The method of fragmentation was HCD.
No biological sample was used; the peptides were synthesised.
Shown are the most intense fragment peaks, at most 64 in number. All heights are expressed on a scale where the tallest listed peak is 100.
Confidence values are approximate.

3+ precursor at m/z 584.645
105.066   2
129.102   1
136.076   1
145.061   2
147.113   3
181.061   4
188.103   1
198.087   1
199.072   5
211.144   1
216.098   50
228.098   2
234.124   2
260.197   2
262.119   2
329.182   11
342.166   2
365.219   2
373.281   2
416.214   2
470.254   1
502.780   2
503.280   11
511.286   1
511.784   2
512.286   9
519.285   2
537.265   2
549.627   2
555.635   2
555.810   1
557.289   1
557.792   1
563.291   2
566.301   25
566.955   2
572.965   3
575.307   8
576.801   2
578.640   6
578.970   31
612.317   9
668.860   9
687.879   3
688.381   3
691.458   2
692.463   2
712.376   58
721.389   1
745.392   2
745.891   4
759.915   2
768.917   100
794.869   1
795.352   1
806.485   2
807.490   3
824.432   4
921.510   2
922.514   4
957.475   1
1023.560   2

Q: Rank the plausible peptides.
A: SQLSLADSTKALGDAFK 99%

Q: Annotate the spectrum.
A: 768.917 y15++; 712.376 y14++; 216.098 b2; 578.970 p-NH3+++; 329.182 b3; 612.317 y12++; 668.860 y13++; 578.640 p-H2O+++; 199.072 b2-NH3; 824.432 y16-NH3++; 147.113 y1; 576.801 y11++; 555.635 y16+++; 519.285 y10++; 759.915 y15-H2O++; 416.214 b4; 537.265 y5; 365.219 y3; 188.103 a2; 511.286 b5-H2O; 129.102 y1-H2O; 721.389 y7; 198.087 b2-H2O